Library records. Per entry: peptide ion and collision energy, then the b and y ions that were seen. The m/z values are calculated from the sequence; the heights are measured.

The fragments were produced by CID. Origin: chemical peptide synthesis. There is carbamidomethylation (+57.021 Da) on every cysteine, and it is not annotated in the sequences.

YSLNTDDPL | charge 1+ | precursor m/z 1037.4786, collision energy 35
<pre>
[478.230, 6] (b(4))
[560.256, 3] (y(5))
[579.277, 5] (b(5))
[674.299, 8] (y(6))
[694.304, 15] (b(6))
[787.383, 8] (y(7))
[809.331, 100] (b(7))
[906.384, 3] (b(8))
</pre>

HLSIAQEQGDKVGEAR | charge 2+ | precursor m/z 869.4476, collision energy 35
<pre>
[246.156, 5] (y(2))
[251.150, 7] (b(2))
[338.182, 4] (b(3))
[432.220, 18] (y(4))
[451.266, 4] (b(4))
[522.303, 11] (b(5))
[531.289, 12] (y(5))
[540.259, 2] (b(10)(2+))
[544.770, 2] (y(10)(2+))
[608.799, 3] (y(11)(2+))
[644.318, 7] (y(12)(2+))
[650.362, 11] (b(6))
[653.841, 2] (b(12)(2+))
[659.383, 72] (y(6))
[700.860, 7] (y(13)(2+))
[744.376, 100] (y(14)(2+))
[746.873, 2] (b(14)(2+))
[774.410, 7] (y(7))
[779.405, 18] (b(7))
[800.918, 41] (y(15)(2+))
[831.432, 31] (y(8))
[907.463, 11] (b(8))
[959.490, 36] (y(9))
[964.485, 3] (b(9))
[1079.512, 53] (b(10))
[1088.533, 36] (y(10))
[1207.607, 10] (b(11))
[1216.592, 27] (y(11))
[1287.629, 51] (y(12))
[1306.675, 10] (b(12))
[1363.696, 1] (b(13))
[1400.713, 19] (y(13))
[1487.745, 57] (y(14))
[1492.739, 24] (b(14))
[1563.776, 5] (b(15))
[1600.829, 4] (y(15))
</pre>

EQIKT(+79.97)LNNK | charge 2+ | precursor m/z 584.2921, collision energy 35
<pre>
[244.645, 7] (y(4)(2+))
[250.147, 1] (b(4)(2+))
[258.108, 46] (b(2))
[261.156, 17] (y(2))
[335.152, 19] (y(5)(2+))
[340.654, 3] (b(5)(2+))
[371.193, 28] (b(3))
[375.199, 61] (y(3))
[397.196, 2] (b(6)(2+))
[399.199, 20] (y(6)(2+))
[454.218, 12] (b(7)(2+))
[455.742, 33] (y(7)(2+))
[488.283, 78] (y(4))
[499.287, 25] (b(4))
[511.239, 60] (b(8)(2+))
[519.771, 99] (y(8)(2+))
[669.297, 59] (y(5))
[680.302, 2] (b(5))
[793.386, 18] (b(6))
[797.392, 100] (y(6))
[907.428, 15] (b(7))
[910.476, 72] (y(7))
[1021.471, 35] (b(8))
[1038.534, 16] (y(8))
</pre>

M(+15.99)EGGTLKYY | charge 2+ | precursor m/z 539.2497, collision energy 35
<pre>
[182.081, 26] (y(1))
[277.085, 27] (b(2))
[334.107, 9] (b(3))
[344.189, 1] (y(5)(2+))
[345.145, 100] (y(2))
[367.181, 3] (b(7)(2+))
[391.128, 8] (b(4))
[448.713, 51] (b(8)(2+))
[473.239, 41] (y(3))
[492.176, 12] (b(5))
[586.324, 22] (y(4))
[605.260, 32] (b(6))
[687.371, 10] (y(5))
[733.355, 84] (b(7))
[744.393, 20] (y(6))
[801.414, 75] (y(7))
[896.418, 55] (b(8))
[930.457, 5] (y(8))
</pre>

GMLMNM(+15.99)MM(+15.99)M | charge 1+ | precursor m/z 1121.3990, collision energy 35
<pre>
[428.134, 4] (y(3))
[433.194, 4] (b(4))
[547.237, 4] (b(5))
[575.170, 46] (y(4))
[689.213, 62] (y(5))
[694.272, 28] (b(6))
[820.253, 60] (y(6))
[825.313, 42] (b(7))
[933.337, 100] (y(7))
[972.348, 36] (b(8))
[1064.378, 3] (y(8))
</pre>

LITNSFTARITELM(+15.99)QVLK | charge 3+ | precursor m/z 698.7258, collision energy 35
<pre>
[227.175, 5] (b(2))
[328.223, 1] (b(3))
[487.324, 2] (y(4))
[489.270, 1] (y(8)(2+))
[502.780, 3] (b(9)(2+))
[529.298, 2] (b(5))
[545.812, 2] (y(9)(2+))
[559.322, 4] (b(10)(2+))
[609.846, 5] (b(11)(2+))
[623.863, 8] (y(10)(2+))
[634.359, 4] (y(5))
[659.382, 5] (y(11)(2+))
[674.367, 3] (b(12)(2+))
[676.366, 4] (b(6))
[709.905, 7] (y(12)(2+))
[730.909, 2] (b(13)(2+))
[747.443, 4] (y(6))
[777.414, 1] (b(7))
[783.440, 10] (y(13)(2+))
[804.427, 3] (b(14)(2+))
[826.956, 8] (y(14)(2+))
[868.456, 3] (b(15)(2+))
[876.486, 5] (y(7))
[883.977, 6] (y(15)(2+))
[917.990, 3] (b(16)(2+))
[934.501, 100] (y(16)(2+))
[974.532, 7] (b(17)(2+))
[977.534, 4] (y(8))
[991.043, 2] (y(17)(2+))
[1004.552, 1] (b(9))
</pre>

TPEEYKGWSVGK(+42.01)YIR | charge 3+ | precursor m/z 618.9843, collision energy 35
<pre>
[199.108, 6] (b(2))
[288.203, 6] (y(2))
[311.190, 2] (y(4)(2+))
[328.150, 4] (b(3))
[339.700, 10] (y(5)(2+))
[374.679, 2] (b(6)(2+))
[389.235, 10] (y(6)(2+))
[403.190, 4] (b(7)(2+))
[432.751, 4] (y(7)(2+))
[451.266, 20] (y(3))
[457.193, 6] (b(4))
[496.230, 12] (b(8)(2+))
[525.790, 6] (y(8)(2+))
[539.746, 8] (b(9)(2+))
[554.301, 4] (y(9)(2+))
[589.280, 10] (b(10)(2+))
[678.393, 96] (y(5))
[699.880, 31] (y(11)(2+))
[702.843, 4] (b(12)(2+))
[748.351, 6] (b(6))
[764.401, 43] (y(12)(2+))
[777.462, 24] (y(6))
[784.375, 6] (b(13)(2+))
[805.373, 2] (b(7))
[828.923, 100] (y(13)(2+))
[840.917, 2] (b(14)(2+))
[864.494, 24] (y(7))
[877.449, 24] (y(14)(2+))
[991.452, 6] (b(8))
[1050.573, 2] (y(8))
[1078.484, 4] (b(9))
[1107.595, 6] (y(9))
[1177.552, 2] (b(10))
</pre>